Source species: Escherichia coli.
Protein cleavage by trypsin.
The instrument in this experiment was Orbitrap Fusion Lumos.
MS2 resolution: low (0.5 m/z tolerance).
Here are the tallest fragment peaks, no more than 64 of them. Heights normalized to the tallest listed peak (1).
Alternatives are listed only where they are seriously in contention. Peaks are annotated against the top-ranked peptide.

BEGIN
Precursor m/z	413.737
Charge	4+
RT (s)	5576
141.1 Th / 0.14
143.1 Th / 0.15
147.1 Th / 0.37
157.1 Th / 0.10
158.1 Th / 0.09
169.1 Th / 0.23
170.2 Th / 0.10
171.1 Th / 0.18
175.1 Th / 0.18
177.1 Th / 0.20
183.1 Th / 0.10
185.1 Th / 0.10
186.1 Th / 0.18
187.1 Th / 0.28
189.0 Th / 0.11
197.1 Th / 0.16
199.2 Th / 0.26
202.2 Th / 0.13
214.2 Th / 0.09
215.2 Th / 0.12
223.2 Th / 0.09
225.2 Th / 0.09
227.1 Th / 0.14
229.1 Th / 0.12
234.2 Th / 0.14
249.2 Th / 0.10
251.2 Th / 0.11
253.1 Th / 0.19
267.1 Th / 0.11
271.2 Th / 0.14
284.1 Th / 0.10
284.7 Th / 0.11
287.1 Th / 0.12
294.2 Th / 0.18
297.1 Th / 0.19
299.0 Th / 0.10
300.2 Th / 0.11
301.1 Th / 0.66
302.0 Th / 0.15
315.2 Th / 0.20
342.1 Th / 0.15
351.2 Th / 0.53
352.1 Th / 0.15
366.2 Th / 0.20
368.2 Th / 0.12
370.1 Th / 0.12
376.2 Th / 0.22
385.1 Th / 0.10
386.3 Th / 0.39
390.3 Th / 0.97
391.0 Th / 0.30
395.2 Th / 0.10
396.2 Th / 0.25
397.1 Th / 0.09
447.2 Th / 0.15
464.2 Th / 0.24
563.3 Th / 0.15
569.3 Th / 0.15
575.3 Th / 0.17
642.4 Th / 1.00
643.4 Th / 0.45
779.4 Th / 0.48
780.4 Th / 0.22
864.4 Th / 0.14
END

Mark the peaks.
642.4 -> b6, 390.3 -> b7^2+, 351.2 -> y3, 779.4 -> b7, 643.4 -> b6 isotope, 386.3 -> a4, 147.1 -> y1, 396.2 -> b4-18, 464.2 -> y4, 780.4 -> b7 isotope, 315.2 -> b3, 186.1 -> a2, 294.2 -> y2, 197.1 -> b2-17, 352.1 -> y3 isotope, 447.2 -> y4-17 or b8^2+, 563.3 -> y10^2+, 287.1 -> a3, 214.2 -> b2, 397.1 -> b4-18 isotope

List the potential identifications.
* RGTVIDHIPAQIGFK (very strong)

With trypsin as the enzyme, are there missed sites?
Missed sites: 1, after R1.

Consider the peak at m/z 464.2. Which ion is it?
The m/z 464.2 peak is y4, meaning the last 4 residues (IGFK), charge 1+.

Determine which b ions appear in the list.
b2, b3, b6 and b7.